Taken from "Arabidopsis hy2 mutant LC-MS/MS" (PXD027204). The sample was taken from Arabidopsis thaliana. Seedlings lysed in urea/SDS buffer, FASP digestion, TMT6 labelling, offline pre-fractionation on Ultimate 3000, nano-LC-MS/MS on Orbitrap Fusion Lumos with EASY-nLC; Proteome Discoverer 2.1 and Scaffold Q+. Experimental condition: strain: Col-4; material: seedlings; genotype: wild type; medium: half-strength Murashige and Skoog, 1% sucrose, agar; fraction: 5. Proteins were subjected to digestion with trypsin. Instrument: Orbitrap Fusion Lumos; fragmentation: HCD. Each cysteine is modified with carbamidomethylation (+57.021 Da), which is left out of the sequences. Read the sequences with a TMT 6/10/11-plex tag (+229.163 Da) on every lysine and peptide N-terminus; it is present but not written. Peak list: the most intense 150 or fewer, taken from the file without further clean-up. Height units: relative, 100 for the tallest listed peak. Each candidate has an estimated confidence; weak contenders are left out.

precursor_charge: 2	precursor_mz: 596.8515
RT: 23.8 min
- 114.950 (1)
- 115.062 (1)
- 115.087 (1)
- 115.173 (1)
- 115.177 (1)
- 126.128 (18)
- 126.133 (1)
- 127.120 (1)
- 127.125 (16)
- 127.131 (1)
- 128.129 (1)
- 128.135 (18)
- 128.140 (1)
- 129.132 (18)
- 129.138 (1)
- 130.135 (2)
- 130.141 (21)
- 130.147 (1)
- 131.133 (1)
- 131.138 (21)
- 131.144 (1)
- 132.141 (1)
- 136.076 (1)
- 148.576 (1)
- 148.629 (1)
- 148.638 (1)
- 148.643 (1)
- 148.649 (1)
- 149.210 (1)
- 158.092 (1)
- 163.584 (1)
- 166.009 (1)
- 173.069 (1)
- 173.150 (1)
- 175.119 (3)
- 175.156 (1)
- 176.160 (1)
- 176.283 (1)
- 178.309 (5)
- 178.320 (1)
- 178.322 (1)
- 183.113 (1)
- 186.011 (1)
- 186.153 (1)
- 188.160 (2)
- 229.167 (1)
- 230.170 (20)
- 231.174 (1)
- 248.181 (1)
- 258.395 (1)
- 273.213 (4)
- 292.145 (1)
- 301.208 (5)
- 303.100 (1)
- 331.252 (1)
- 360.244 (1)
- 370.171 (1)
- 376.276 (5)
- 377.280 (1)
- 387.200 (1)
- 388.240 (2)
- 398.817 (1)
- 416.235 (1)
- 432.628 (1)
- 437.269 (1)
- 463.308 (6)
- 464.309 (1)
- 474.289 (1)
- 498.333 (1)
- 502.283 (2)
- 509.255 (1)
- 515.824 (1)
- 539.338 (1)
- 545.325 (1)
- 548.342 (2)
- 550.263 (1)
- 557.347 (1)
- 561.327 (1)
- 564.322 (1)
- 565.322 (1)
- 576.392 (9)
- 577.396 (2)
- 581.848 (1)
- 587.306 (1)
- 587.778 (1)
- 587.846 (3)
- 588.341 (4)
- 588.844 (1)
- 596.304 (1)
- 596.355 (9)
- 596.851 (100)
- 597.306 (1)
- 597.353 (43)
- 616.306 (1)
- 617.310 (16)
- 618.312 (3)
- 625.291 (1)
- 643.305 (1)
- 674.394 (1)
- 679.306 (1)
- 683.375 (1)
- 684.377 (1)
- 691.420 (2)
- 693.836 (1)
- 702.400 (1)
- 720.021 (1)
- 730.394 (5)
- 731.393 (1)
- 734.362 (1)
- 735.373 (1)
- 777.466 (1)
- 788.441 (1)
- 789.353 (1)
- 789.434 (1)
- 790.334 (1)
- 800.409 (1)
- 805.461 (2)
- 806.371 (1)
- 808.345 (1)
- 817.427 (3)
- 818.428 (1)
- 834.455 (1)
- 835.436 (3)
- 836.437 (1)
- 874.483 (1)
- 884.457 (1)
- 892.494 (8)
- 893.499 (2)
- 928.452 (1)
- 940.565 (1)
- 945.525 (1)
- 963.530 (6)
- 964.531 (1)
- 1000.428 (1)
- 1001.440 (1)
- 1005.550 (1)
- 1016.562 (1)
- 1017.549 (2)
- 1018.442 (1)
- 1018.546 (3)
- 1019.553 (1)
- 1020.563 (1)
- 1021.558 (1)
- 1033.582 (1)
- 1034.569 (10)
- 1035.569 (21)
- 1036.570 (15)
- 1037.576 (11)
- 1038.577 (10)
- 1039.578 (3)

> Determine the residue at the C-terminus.
Lysine, written K.

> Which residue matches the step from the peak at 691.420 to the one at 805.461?
The observed gap, 114.041, agrees with the residue mass of asparagine (N), 114.043.

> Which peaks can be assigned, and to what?
* 376.276 = y1
* 463.308 = y2
* 576.392 = y3
* 691.420 = y4
* 805.461 = y5
* 892.494 = y6
* 301.208 = b1
* 388.240 = b2
* 502.283 = b3
* 617.310 = b4
* 730.394 = b5
* 817.427 = b6
* 674.394 = y4-17
* 788.441 = y5-17
* 874.483 = y6-18
* 273.213 = a1
* 360.244 = a2
* 474.289 = a3
* 702.400 = a5
* 789.434 = a6
* 587.846 = prec-18(2+)
* 588.341 = prec-17(2+)
* 596.851 = prec(2+)
* 230.170 = tag ion
* 126.128 = tag reporter
* 126.133 = tag reporter
* 127.120 = tag reporter
* 127.125 = tag reporter
* 127.131 = tag reporter
* 128.129 = tag reporter
* 128.135 = tag reporter
* 128.140 = tag reporter
* 129.132 = tag reporter
* 129.138 = tag reporter
* 130.135 = tag reporter
* 130.141 = tag reporter
* 130.147 = tag reporter
* 131.133 = tag reporter
* 131.138 = tag reporter
* 131.144 = tag reporter
* 132.141 = tag reporter M+1
* 231.174 = tag ion M+1
* 377.280 = y1 M+1
* 464.309 = y2 M+1
* 577.396 = y3 M+1
* 588.844 = prec-17(2+) M+1
* 597.353 = prec(2+) M+1
* 618.312 = b4 M+1
* 731.393 = b5 M+1
* 818.428 = b6 M+1
* 893.499 = y6 M+1

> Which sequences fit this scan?
1. ASNDLSK [firm, 99%]